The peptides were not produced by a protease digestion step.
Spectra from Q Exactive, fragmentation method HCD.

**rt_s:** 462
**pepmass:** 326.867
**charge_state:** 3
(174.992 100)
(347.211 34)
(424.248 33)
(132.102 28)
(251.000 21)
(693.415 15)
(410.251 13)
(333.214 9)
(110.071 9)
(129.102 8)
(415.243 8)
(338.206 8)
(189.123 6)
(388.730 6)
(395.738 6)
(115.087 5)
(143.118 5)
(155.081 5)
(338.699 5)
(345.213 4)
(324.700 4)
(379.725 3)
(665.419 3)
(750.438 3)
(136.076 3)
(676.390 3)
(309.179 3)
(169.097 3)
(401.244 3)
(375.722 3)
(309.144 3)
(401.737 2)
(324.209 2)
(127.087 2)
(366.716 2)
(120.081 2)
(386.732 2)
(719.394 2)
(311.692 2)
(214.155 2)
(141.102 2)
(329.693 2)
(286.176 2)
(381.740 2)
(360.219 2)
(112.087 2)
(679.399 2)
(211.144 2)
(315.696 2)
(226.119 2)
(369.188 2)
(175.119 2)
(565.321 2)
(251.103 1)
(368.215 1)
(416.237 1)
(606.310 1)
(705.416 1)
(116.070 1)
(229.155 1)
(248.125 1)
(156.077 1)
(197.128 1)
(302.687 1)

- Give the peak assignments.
  y1 +L 132.102 | y2 +G 189.123 | y3 +P 286.176 | b5(2+) 311.692 | b6 +A 693.415 | b6(2+) 347.211 | b7(2+) +P 395.738 | b8(2+) +G 424.248 | y7-H2O 719.394 | b5-H2O(2+) 302.687 | b6-NH3 676.390 | b6-H2O(2+) 338.206 | b6-NH3(2+) 338.699 | b7-H2O(2+) 386.732 | b8-H2O(2+) 415.243 | a6 665.419 | internal APG 226.119 | imm H 110.071 | imm R-NH3 112.087

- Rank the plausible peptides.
  KLRHSAPGL
Reliability: confident

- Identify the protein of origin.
  Peptidyl-prolyl cis-trans isomerase H (PPIH, O43447), residues 101 to 109.